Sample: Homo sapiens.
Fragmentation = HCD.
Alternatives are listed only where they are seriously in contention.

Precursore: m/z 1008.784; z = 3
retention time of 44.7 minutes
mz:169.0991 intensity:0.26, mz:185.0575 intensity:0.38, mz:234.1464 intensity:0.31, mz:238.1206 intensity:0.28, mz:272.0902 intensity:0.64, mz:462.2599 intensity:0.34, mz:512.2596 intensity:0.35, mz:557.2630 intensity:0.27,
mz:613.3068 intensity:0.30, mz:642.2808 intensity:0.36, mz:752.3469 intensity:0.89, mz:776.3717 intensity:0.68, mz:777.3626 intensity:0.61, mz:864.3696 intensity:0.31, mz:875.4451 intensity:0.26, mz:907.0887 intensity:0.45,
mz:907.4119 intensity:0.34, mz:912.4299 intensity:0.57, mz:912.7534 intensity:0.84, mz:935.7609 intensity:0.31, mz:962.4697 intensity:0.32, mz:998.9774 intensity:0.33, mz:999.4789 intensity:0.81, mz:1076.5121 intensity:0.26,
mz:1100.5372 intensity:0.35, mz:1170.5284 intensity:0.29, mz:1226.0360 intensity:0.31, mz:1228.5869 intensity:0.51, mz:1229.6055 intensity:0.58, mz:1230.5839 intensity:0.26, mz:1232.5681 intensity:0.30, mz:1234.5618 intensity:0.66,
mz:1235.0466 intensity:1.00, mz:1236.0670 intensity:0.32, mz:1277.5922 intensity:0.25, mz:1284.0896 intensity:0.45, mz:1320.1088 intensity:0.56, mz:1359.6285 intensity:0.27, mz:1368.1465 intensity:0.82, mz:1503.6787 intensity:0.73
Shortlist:
1. DSSPAVENEHPQETPESNNSVYTSFMK (90%)
Elemental formula: C127H190N34O50S | Theoretical neutral mass: 3023.3091 Da | From protein: 5'-AMP-activated protein kinase subunit gamma-1 (PRKAG1, P54619) | Organism: Homo sapiens | Precursor neutral mass: 3023.330 Da | Residues the ladder does not order: D1-S3, P4-A5, E7-T14, P15-E16, S17-N18, S24-K27
Ions assigned: 185.0575: b2-H2O, 272.0902: b3-H2O, 512.2596: y4, 557.2630: b6, 613.3068: y5, 752.3469: y13++, 776.3717: y6, 875.4451: y7, 962.4697: y8, 1076.5121: y9, 1226.0360: y21-NH3++, 1234.5618: y21++, 1277.5922: y11, 1284.0896: y22++, 1359.6285: y24-NH3++, 1368.1465: y24++, 1503.6787: y13